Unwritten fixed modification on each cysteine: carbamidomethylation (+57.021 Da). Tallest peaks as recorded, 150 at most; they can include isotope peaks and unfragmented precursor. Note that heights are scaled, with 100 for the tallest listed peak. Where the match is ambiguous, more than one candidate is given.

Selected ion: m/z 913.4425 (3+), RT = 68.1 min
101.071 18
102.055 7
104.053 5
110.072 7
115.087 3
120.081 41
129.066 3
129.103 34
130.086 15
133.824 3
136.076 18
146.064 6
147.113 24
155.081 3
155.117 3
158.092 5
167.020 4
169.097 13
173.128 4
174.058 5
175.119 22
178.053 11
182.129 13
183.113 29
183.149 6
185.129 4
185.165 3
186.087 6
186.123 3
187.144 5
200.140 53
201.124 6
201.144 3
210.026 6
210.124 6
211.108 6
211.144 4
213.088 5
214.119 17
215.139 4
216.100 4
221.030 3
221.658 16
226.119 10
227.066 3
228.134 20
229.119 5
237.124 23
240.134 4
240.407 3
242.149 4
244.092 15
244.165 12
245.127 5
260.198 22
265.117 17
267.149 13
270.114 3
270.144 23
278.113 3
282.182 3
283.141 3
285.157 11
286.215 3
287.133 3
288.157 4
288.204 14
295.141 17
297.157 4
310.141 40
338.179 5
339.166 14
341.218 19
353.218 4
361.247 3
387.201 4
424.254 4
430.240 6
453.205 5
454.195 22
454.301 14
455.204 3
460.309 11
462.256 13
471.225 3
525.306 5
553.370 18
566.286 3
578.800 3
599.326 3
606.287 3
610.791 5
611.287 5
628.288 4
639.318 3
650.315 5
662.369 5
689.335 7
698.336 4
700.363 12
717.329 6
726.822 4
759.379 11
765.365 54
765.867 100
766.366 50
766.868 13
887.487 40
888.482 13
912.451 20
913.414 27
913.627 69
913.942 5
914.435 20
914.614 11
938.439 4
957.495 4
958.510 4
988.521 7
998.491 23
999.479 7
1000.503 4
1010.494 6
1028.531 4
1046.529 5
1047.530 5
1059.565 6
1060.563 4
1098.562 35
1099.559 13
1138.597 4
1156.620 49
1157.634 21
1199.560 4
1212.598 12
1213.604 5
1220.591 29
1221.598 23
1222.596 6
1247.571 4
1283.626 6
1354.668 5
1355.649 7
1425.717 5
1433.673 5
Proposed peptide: QVQDLLSEDHGCSLPATPQSISDLK
Posterior probability: 0.90
Modifications: only the fixed ones | Calculated monoisotopic mass: 2737.3229 Da | Mass error: -6.3 ppm | Backbone bonds with an ion: 10 of 24 | From protein: Coiled-coil domain-containing protein 149 (CCDC149, Q6ZUS6) | Measured neutral mass: 2737.306 Da | Order not fixed by the main ion series: Q1-V2, Q3-D4, L5-L14, P18-Q19, S20-I21, S22-D23
Peak annotations: 147.113 = y_1+, 260.198 = y_2+, 462.256 = y_4+, 662.369 = y_6+, 887.487 = y_8+, 988.521 = y_9+, 1059.565 = y_10+, 1156.620 = y_11+, 228.134 = b_2+, 471.225 = b_4+, 129.103 = y_1-H2O+, 130.086 = y_1-NH3+, 387.201 = y_7-NH3++, 1138.597 = y_11-H2O+, 210.124 = b_2-H2O+, 211.108 = b_2-NH3+, 338.179 = b_3-H2O+, 339.166 = b_3-NH3+, 453.205 = b_4-H2O+, 454.195 = b_4-NH3+, 566.286 = b_5-H2O+, 101.071 = a_1+, 200.140 = a_2+, 270.144 = internal PAT, 282.182 = internal LPA, 288.157 = internal SIS, 102.055 = imm(E), 110.072 = imm(H), 201.144 = a_2+ 13C, 1060.563 = y_10+ 13C

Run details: Sample from Homo sapiens. Sample conditions: material: colon tissue; method: LC-MS/MS, Q Exactive HF. enzyme=trypsin. MS/MS fragmentation: HCD.